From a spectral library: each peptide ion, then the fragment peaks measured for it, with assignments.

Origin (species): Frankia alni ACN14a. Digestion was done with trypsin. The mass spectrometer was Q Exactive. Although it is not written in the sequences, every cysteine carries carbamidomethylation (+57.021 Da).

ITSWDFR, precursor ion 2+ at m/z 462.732
69.07=4; 70.07=5; 72.08=7; 73.05=8; 74.06=3 = imm T
86.10=100 = imm L/I; 91.06=10; 120.08=8 = imm F; 125.11=2; 129.10=2
130.07=5; 132.08=2; 142.12=15; 143.05=2; 147.11=2
149.05=7; 152.11=4; 157.13=3; 158.09=3 = y1-NH3; 159.09=4 = imm W
161.09=2 = internal TS-CO; 167.06=13; 169.13=3; 175.12=13 = y1; 177.10=5
185.13=1; 187.09=2; 187.14=35 = a2; 189.09=3 = internal TS; 197.13=5 = b2-H2O
215.14=14 = b2; 223.06=4; 225.04=3; 246.12=3 = internal SW-CO; 272.17=2
274.12=7 = internal SW; 284.16=2 = b3-H2O; 302.11=4 = internal WD; 303.64=2 = y4-NH3^2; 305.16=2 = y2-NH3
322.19=54 = y2; 341.02=11; 343.00=2; 355.07=6; 359.03=89
369.22=5; 373.15=2; 385.26=5; 388.18=4; 389.15=2 = internal SWD
429.09=27; 437.21=7 = y3; 445.12=3; 482.31=2; 541.31=2
553.34=4; 623.29=6 = y4; 624.39=6; 710.33=32 = y5; 775.36=2
811.37=14 = y6
Est. probability: 0.99